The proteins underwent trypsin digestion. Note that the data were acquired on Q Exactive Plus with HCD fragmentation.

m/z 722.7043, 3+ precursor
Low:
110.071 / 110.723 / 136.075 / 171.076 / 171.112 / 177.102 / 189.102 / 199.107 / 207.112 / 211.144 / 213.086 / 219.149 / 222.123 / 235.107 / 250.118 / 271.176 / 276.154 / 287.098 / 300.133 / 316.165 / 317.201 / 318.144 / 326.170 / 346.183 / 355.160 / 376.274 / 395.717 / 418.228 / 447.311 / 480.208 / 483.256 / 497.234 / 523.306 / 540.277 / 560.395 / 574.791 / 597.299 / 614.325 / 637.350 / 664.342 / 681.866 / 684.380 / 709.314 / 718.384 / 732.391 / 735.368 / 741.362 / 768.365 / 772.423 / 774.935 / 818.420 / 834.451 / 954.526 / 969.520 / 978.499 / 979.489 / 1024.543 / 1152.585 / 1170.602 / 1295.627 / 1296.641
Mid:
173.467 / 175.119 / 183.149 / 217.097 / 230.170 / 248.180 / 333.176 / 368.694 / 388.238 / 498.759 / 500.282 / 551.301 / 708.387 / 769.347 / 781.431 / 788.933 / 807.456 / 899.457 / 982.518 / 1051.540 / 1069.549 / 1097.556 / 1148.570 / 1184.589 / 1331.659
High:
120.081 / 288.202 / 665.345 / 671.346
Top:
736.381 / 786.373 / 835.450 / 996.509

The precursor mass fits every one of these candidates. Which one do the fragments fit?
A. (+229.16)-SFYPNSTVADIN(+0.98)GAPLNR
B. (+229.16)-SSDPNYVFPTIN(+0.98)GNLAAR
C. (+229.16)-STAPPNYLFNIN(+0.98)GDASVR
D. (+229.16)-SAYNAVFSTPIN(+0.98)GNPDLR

The answer is D.

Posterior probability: 99%
Fragment assignments: y1 (175.12), y2 (288.20), y4 (500.28), y5 (614.33), y6 (671.35), y7 (786.37), y8 (899.46), y9 (996.51), y9^2+ (498.76), y10 (1097.56), y11 (1184.59), y12 (1331.66), b1 (317.20), b2 (388.24), b3 (551.30), b4 (665.35), b5 (736.38), b6 (835.45), b7 (982.52), b8 (1069.55), b9 (1170.60), y2-NH3 (271.18), y4-NH3 (483.26), y5-NH3 (597.30), y7-H2O (768.37), y7-NH3 (769.35), y9-H2O (978.50), y9-NH3 (979.49), y10-H2O^2+ (540.28), b6-NH3 (818.42), b8-H2O (1051.54), b9-H2O (1152.59), a3 (523.31), a4 (637.35), a5 (708.39), a6 (807.46), a7 (954.53), int. AV (171.11), int. PI-CO (183.15), int. TP (199.11), int. AY-CO (207.11), int. PI (211.14), int. PD (213.09), int. AY (235.11), int. N(+0.98)GN (287.10), int. PIN(+0.98) (326.17), int. PIN(+0.98)GN (497.23), immonium F (120.08), immonium Y (136.08), intact tag (230.17)